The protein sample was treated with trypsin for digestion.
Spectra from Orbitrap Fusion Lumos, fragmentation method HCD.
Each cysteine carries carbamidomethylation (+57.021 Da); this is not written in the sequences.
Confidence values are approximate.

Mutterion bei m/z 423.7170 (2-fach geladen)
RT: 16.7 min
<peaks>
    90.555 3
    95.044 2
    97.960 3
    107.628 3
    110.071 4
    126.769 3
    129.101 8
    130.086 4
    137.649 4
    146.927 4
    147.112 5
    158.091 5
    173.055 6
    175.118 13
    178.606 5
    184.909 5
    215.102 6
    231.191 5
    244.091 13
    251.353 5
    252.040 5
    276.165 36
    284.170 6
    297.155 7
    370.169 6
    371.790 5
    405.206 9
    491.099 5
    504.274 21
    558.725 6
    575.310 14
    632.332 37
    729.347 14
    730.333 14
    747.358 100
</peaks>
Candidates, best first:
1. VDGAVETR - 0.99
Precursor mass error: -5.7 ppm
Bonds covered: 7 of 7
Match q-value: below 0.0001
Neutral mass: 845.419 Da
Residues the ladder does not order: none
Peak assignments: 747.358 is y_7+, 632.332 is y_6+, 276.165 is y_2+, 504.274 is y_4+, 729.347 is y_7-H2O+, 575.310 is y_5+, 730.333 is y_7-NH3+, 244.091 is internal-DGA, 175.118 is y_1+, 405.206 is y_3+, 215.102 is b_2+, 173.055 is internal-DG, 158.091 is y_1-NH3+